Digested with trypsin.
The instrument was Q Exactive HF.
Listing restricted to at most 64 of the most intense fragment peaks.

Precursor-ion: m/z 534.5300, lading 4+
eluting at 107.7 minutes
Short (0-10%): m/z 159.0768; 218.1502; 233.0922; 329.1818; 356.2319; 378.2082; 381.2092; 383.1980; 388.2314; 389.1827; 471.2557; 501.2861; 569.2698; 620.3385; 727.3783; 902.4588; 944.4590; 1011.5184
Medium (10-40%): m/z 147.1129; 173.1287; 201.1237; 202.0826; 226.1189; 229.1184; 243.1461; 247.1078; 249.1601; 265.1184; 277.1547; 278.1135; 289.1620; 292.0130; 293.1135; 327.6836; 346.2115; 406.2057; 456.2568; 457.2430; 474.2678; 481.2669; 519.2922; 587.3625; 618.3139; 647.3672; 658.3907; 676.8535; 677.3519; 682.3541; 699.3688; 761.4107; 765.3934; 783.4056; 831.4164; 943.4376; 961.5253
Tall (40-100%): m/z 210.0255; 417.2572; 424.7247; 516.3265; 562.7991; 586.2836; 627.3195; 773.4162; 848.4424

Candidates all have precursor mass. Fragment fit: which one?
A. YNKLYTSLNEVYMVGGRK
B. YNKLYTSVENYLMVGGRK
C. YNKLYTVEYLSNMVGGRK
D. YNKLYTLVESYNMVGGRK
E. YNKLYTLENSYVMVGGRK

Choose C, YNKLYTVEYLSNMVGGRK.

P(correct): 99%
Annotated peaks:
147.11 y(1)
417.26 y(4)
516.33 y(5)
647.37 y(6)
761.41 y(7)
381.21 y(7)(2+)
848.44 y(8)
424.72 y(8)(2+)
961.53 y(9)
481.27 y(9)(2+)
562.80 y(10)(2+)
627.32 y(11)(2+)
676.85 y(12)(2+)
727.38 y(13)(2+)
278.11 b(2)
406.21 b(3)
519.29 b(4)
682.35 b(5)
783.41 b(6)
1011.52 b(8)
831.42 y(8)-NH3
618.31 y(11)-H2O(2+)
389.18 b(3)-NH3
501.29 b(4)-H2O
765.39 b(6)-H2O
383.20 b(6)-H2O(2+)
173.13 internal-TV-CO
201.12 internal-TV
202.08 internal-SN
229.12 internal-VE
243.15 internal-NK
247.11 internal-YT-H2O
249.16 internal-LY-CO
265.12 internal-YT
277.15 internal-LY
293.11 internal-EY
356.23 internal-NKL
677.35 y(12)(2+) iso1